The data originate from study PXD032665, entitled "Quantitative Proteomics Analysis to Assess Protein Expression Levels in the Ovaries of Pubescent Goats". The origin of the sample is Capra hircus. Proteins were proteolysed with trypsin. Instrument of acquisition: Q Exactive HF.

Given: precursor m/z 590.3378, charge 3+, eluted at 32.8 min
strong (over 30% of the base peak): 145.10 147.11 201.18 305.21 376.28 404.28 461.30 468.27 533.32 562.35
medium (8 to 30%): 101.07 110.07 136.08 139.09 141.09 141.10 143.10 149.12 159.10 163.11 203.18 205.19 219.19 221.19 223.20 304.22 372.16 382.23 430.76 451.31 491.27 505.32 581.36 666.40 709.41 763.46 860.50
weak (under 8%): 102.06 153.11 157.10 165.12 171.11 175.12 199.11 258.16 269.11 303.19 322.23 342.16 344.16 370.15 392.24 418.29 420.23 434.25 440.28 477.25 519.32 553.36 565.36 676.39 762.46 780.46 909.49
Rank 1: [+304.2054]-YIQAEPPTNK[+304.2054]
Assignment confidence: 99%
Modifications: an iTRAQ 8-plex tag on the N-terminus and an iTRAQ 8-plex tag on K10 | Molecular formula: C66[13C]14H129N19[15N]2O23 | Calculated mass: 1767.9981 Da | Explained intensity: 24% | Backbone bonds with an ion: 9 of 9 | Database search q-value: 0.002
Explained peaks:
| m/z | ion |
|---|---|
| 451.31 | y1 +K[+304.2054] |
| 565.36 | y2 +N |
| 666.40 | y3 +T |
| 763.46 | y4 +P |
| 382.23 | y4++ |
| 860.50 | y5 +P |
| 430.76 | y5++ |
| 468.27 | b1 +[+304.2054]-Y |
| 581.36 | b2 +I |
| 709.41 | b3 +Q |
| 780.46 | b4 +A |
| 909.49 | b5 +E |
| 440.28 | a1 |
| 553.36 | a2 |
| 101.07 | immonium Q |
| 102.06 | immonium E |
| 136.08 | immonium Y |
| 305.21 | tag ion |